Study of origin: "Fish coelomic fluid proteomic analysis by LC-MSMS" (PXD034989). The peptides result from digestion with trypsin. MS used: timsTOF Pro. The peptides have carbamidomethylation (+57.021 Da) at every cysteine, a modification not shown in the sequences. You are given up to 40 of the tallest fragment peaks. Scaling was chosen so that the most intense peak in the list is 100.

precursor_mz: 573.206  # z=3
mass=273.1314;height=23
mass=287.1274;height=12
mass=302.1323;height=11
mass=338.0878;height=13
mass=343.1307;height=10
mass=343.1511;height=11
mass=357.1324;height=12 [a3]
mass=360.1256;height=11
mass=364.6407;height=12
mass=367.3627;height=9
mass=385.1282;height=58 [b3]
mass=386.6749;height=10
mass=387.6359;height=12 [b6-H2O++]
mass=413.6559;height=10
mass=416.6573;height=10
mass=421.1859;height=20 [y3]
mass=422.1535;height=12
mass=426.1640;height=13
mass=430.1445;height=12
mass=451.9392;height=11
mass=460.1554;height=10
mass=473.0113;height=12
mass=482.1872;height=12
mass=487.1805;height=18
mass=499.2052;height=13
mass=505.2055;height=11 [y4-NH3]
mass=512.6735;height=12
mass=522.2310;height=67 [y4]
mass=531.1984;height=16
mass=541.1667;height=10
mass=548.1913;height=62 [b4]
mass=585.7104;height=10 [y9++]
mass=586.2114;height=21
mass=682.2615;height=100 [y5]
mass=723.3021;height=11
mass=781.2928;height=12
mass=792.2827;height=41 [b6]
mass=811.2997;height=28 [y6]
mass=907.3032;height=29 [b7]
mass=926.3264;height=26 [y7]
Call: SCHYPM[Oxidation]DECTMDR (prob. 0.99)
Explained intensity: 59%
Cleavages seen: 7 of 12
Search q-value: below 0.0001
Neutral mass: 1716.596 Da
Residues whose order the peaks leave open: S1-H3, P5-M6, M11-R13